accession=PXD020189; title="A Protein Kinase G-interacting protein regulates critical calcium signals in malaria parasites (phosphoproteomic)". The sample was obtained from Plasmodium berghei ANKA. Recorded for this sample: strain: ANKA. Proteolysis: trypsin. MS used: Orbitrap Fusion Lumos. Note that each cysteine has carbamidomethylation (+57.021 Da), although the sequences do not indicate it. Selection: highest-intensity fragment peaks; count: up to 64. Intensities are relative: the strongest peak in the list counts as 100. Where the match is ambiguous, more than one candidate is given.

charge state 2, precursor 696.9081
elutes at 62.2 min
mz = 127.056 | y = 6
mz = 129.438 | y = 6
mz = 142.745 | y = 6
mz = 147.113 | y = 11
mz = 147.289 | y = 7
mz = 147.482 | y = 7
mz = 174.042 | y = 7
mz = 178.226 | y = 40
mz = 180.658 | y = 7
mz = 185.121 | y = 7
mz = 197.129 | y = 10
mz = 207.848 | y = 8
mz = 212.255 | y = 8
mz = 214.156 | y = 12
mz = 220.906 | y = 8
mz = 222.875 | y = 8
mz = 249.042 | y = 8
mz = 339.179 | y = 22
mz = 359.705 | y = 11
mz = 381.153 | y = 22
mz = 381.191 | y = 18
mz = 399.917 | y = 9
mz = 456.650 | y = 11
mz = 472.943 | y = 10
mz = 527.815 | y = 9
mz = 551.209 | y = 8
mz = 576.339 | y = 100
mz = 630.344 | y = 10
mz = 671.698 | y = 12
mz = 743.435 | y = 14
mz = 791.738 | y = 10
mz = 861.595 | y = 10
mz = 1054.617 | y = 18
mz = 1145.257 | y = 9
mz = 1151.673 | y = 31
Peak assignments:
147.113 y1
214.156 a2
527.815 y10 2+
576.339 y11 2+
630.344 y6
743.435 y7
1054.617 y10
1151.673 y11
Ranking:
  QLPPTIISPDAIK, high
Chemical formula: C64H109N15O19
Monoisotopic mass: 1391.8024 Da
Cleavages seen: 5 of 12
Protein match: Erythrocyte membrane-associated antigen, putative (PBANKA_0801200, A0A509AI48)
Location: 1711-1723
Species: Plasmodium berghei
Precursor neutral mass: 1391.802 Da
Residues whose order the peaks leave open: Q1-L2, P4-I6, S8-I12